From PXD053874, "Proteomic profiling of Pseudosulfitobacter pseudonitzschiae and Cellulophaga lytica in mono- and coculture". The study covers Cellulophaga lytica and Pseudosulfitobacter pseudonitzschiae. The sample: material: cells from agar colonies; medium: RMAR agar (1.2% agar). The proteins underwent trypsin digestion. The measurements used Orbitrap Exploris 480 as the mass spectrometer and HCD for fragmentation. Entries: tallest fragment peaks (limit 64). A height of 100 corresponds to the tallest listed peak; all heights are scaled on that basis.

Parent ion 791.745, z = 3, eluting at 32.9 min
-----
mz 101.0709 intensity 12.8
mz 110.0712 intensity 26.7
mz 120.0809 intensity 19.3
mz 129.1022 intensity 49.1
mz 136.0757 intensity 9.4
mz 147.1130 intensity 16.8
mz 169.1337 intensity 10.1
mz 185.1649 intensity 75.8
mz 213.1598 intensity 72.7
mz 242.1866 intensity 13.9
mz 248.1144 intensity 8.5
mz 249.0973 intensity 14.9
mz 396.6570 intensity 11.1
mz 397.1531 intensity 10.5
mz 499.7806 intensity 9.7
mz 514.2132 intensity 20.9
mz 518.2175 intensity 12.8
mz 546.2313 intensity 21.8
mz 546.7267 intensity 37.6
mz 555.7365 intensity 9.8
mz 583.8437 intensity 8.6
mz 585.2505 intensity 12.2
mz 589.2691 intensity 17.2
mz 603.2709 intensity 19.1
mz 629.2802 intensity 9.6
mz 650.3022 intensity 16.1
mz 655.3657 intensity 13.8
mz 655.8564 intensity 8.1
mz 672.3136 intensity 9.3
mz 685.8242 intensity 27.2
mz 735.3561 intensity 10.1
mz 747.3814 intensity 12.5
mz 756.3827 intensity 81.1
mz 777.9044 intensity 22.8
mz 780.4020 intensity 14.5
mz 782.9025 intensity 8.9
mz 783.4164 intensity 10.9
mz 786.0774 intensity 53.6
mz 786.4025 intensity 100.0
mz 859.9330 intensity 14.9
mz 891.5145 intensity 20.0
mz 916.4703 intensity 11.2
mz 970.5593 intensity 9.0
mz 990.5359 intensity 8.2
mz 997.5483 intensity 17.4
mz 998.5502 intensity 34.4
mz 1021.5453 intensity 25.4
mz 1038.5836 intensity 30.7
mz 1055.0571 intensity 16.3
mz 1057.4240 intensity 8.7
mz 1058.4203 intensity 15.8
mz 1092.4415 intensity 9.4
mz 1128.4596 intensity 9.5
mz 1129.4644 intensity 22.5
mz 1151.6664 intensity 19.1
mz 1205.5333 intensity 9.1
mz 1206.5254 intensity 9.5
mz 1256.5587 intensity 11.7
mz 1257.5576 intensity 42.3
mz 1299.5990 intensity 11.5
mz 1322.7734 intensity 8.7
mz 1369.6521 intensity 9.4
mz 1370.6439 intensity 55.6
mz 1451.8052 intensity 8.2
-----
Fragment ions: y_1 at 147.1130; y_8 at 891.5145; y_9 at 1038.5836; y_10 at 1151.6664; y_1-H2O at 129.1022; y_2-H2O at 242.1866; y_9-NH3 at 1021.5453; b_2-H2O at 248.1144; b_2-NH3 at 249.0973; b_6-H2O++ at 396.6570; b_6-NH3++ at 397.1531; b_8-NH3++ at 518.2175; b_9-NH3 at 1092.4415; b_9-H2O++ at 546.2313; b_9-NH3++ at 546.7267; b_10-NH3 at 1205.5333; b_10-NH3++ at 603.2709; a_1 at 101.0709; precursor-NH3+++ at 786.0774; imm(H) at 110.0712; imm(F) at 120.0809; imm(Y) at 136.0757
First choice: QHEYDHIEGILFTDKLSSLK (0.60)
Neutral mass: 2372.213 Da